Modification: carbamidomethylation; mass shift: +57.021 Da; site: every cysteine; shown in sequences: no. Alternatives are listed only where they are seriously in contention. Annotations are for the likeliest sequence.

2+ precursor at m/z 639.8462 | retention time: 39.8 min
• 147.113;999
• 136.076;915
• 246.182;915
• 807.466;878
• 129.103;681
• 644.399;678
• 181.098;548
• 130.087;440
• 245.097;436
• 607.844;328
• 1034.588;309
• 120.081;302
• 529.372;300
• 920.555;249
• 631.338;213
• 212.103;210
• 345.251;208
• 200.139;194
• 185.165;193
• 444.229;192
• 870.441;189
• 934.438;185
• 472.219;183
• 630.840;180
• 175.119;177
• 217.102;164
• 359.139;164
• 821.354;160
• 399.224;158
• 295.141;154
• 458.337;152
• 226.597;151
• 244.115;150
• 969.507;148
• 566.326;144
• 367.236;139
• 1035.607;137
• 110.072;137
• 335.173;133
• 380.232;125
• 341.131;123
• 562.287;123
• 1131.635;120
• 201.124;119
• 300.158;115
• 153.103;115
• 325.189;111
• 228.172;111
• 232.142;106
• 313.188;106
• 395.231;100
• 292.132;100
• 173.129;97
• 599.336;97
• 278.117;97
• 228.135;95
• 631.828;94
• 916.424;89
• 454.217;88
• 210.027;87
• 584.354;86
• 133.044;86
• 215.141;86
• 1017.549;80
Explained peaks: 129.10 y1-H2O; 130.09 y1-NH3; 136.08 Y immonium; 147.11 y1; 181.10 b2-CH4SO; 200.14 internal-NI-CO; 212.10 internal-PN; 217.10 a2; 228.14 internal-NI; 228.17 y2-H2O; 245.10 b2; 246.18 y2; 295.14 b3-CH4SO; 300.16 internal-N[Deamidated]AL; 325.19 internal-PNI; 341.13 b3-H2O; 345.25 y3; 359.14 b3; 399.22 internal-N[Deamidated]ALV; 444.23 a4; 454.22 b4-H2O; 458.34 y4; 472.22 b4; 529.37 y5; 566.33 y10²⁺; 607.84 precursor-CH4SO²⁺; 630.84 precursor-H2O²⁺; 631.34 precursor-NH3²⁺; 644.40 y6; 807.47 y7; 821.35 b7; 870.44 b8-CH4SO; 916.42 b8-H2O; 920.56 y8; 934.44 b8; 969.51 b9-CH4SO; 1034.59 y9; 1131.64 y10
Peptide: M[Oxidation]PNIYN[Deamidated]ALVVK (prob. 0.99)
Theoretical neutral mass: 1277.6690 Da | Error: +6.9 ppm | Matched intensity: 78% | Bond coverage: 10 of 10 | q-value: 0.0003 | From protein: ATP synthase subunit beta, chloroplastic (atpB, P19366) | Taxon: Arabidopsis thaliana | Observed mass: 1277.678 Da

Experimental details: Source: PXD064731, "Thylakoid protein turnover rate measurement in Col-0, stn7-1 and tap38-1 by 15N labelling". Organism: Arabidopsis thaliana. Proteolysis: trypsin. Which instrument and fragmentation? Orbitrap Exploris 240 and HCD.